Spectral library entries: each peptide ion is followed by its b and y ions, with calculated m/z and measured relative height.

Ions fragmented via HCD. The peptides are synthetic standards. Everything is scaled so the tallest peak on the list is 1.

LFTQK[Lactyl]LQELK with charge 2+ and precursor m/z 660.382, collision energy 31
147.11|0.541 (y1)
260.20|0.426 (y2)
261.16|0.724 (b2)
345.69|0.004 (b5++)
362.21|0.111 (b3)
389.24|0.361 (y3)
415.75|0.011 (y6++)
466.27|0.021 (b7++)
479.78|0.113 (y7++)
490.27|0.059 (b4)
517.30|0.437 (y4)
530.31|0.179 (y8++)
603.84|0.047 (y9++)
630.38|0.583 (y5)
690.38|0.065 (b5)
803.47|0.035 (b6)
830.50|0.712 (y6)
931.52|0.013 (b7)
958.56|0.293 (y7)
1059.60|1.000 (y8)
1173.65|0.004 (b9)
1206.67|0.133 (y9)

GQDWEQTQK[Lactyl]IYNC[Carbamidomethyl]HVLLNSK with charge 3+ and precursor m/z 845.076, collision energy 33
147.11|0.627 (y1)
186.09|1.000 (b2)
234.14|0.394 (y2)
301.11|0.964 (b3)
348.19|0.766 (y3)
461.27|0.865 (y4)
574.36|0.916 (y5)
673.42|0.291 (y6)
810.48|0.245 (y7)

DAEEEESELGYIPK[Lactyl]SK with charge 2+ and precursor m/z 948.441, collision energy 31
147.11|0.038 (y1)
187.07|0.136 (b2)
234.14|0.051 (y2)
316.11|0.098 (b3)
434.26|0.042 (y3)
445.16|0.107 (b4)
531.31|1.000 (y4)
574.20|0.056 (b5)
644.40|0.105 (y5)
703.24|0.058 (b6)
790.27|0.025 (b7)
807.46|0.034 (y6)
864.48|0.177 (y7)
919.32|0.029 (b8)
977.57|0.079 (y8)
1032.40|0.005 (b9)
1089.42|0.013 (b10)
1106.61|0.027 (y9)
1193.64|0.057 (y10)
1322.68|0.024 (y11)
1451.73|0.010 (y12)
1580.77|0.002 (y13)

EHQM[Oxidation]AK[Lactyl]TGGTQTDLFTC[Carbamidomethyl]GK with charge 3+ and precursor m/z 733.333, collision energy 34
147.11|0.479 (y1)
198.09|0.099 (b3++)
204.13|0.136 (y2)
267.11|0.129 (b2)
585.78|0.215 (y10++)
612.28|0.191 (y5)
642.80|0.131 (y12++)
1170.55|1.000 (y10)

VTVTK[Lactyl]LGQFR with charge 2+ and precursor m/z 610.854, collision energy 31
175.12|0.290 (y1)
201.12|0.874 (b2)
300.19|0.096 (b3)
322.19|0.116 (y2)
386.23|0.026 (b7++)
401.24|0.130 (b4)
410.74|0.055 (y6++)
450.25|0.084 (y3)
461.26|0.178 (y7++)
507.27|0.788 (y4)
601.36|0.007 (b5)
620.35|0.735 (y5)
820.47|0.478 (y6)
921.52|1.000 (y7)
1020.58|0.533 (y8)
1121.63|0.161 (y9)

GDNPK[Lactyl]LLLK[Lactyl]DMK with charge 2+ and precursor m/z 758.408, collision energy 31
147.11|0.389 (y1)
173.06|0.093 (b2)
278.15|0.278 (y2)
287.10|0.150 (b3)
384.15|0.099 (b4)
393.18|0.196 (y3)
410.24|0.003 (y6++)
466.78|0.007 (y7++)
562.32|0.023 (b9++)
566.84|0.005 (y8++)
584.27|0.044 (b5)
593.30|0.387 (y4)
615.36|1.000 (y9++)
672.38|0.052 (y10++)
685.36|0.012 (b11++)
697.35|0.065 (b6)
706.38|0.412 (y5)
810.44|0.038 (b7)
819.46|0.438 (y6)
932.55|0.555 (y7)
1132.66|0.103 (y8)
1229.72|0.261 (y9)
1369.70|0.003 (b11)

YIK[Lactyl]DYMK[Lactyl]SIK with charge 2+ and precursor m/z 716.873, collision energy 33
147.11|0.181 (y1)
260.20|0.055 (y2)
277.15|0.110 (b2)
347.23|0.220 (y3)
477.27|0.089 (b3)
547.34|0.200 (y4)
578.80|0.108 (y8++)
592.30|0.039 (b4)
635.34|0.058 (y9++)
678.39|0.159 (y5)
755.36|0.020 (b5)
841.45|0.369 (y6)
886.40|0.018 (b6)
956.48|0.731 (y7)
1156.59|1.000 (y8)
1269.68|0.050 (y9)

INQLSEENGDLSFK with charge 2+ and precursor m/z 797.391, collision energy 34
147.11|0.176 (y1)
228.13|0.385 (b2)
294.18|0.141 (y2)
356.19|0.542 (b3)
381.21|0.265 (y3)
469.28|0.048 (b4)
494.30|0.313 (y4)
609.32|0.063 (y5)
666.35|0.138 (y6)
780.39|0.229 (y7)
909.43|0.222 (y8)
1038.47|0.199 (y9)
1125.51|1.000 (y10)
1238.59|0.376 (y11)
1366.65|0.067 (y12)

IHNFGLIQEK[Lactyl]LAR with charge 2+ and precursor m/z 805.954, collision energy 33
175.12|0.087 (y1)
246.16|0.028 (y2)
251.15|0.679 (b2)
359.24|0.036 (y3)
365.19|0.257 (b3)
512.26|0.033 (b4)
559.36|0.069 (y4)
569.28|0.050 (b5)
682.37|0.044 (b6)
683.38|0.017 (b11++)
688.40|0.065 (y5)
749.41|0.212 (y12++)
795.45|0.026 (b7)
816.46|0.168 (y6)
929.54|0.220 (y7)
1042.63|0.107 (y8)
1099.65|0.452 (y9)
1246.72|0.474 (y10)
1360.76|1.000 (y11)
1365.75|0.012 (b11)